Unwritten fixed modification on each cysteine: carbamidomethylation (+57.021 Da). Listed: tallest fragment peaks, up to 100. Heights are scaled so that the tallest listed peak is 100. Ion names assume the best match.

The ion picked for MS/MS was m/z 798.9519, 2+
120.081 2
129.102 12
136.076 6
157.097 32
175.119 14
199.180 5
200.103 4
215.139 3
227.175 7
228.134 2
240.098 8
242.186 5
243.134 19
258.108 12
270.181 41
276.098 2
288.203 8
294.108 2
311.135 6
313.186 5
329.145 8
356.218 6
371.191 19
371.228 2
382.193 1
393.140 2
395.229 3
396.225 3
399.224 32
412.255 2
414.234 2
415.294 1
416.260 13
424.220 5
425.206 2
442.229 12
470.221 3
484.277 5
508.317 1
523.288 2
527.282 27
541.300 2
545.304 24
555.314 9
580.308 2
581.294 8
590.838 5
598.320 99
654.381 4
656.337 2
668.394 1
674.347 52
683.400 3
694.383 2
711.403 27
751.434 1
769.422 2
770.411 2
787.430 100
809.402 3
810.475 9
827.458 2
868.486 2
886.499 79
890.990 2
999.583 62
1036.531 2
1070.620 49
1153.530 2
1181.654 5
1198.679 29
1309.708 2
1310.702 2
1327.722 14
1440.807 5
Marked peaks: {"129.102": "a1", "157.097": "b1", "175.119": "y1", "200.103": "int. QA", "215.139": "int. LE-CO", "240.098": "int. EQ-H2O", "242.186": "a2", "243.134": "int. LE", "258.108": "int. EQ", "270.181": "b2", "288.203": "y2", "311.135": "int. EQA-H2O", "313.186": "int. QAL", "329.145": "int. EQA", "371.191": "int. LEQ", "371.228": "a3", "399.224": "b3", "412.255": "int. QALV", "416.260": "y3", "442.229": "int. LEQA", "527.282": "b4", "545.304": "y4", "580.308": "b5-H2O", "581.294": "b5-NH3", "590.838": "y10-H2O++", "598.320": "b5", "656.337": "y5-H2O", "674.347": "y5", "694.383": "b6-NH3", "711.403": "b6", "769.422": "y6-H2O", "770.411": "y6-NH3", "787.430": "y6", "810.475": "b7", "868.486": "y7-H2O", "886.499": "y7", "999.583": "y8", "1070.620": "y9", "1198.679": "y10", "1309.708": "b11", "1310.702": "y11-NH3", "1327.722": "y11", "1440.807": "y12"}
First choice: (carb)-LLEQALVIEEQLR - 0.99
Molecular formula: C70H121N19O23; Monoisotopic mass: 1595.8883 Da; Intensity explained: 90%; Neutral mass: 1595.889 Da

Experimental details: In terms of species, the sample is from Homo sapiens. Proteins were cut into peptides with trypsin. Ion dissociation was performed by HCD.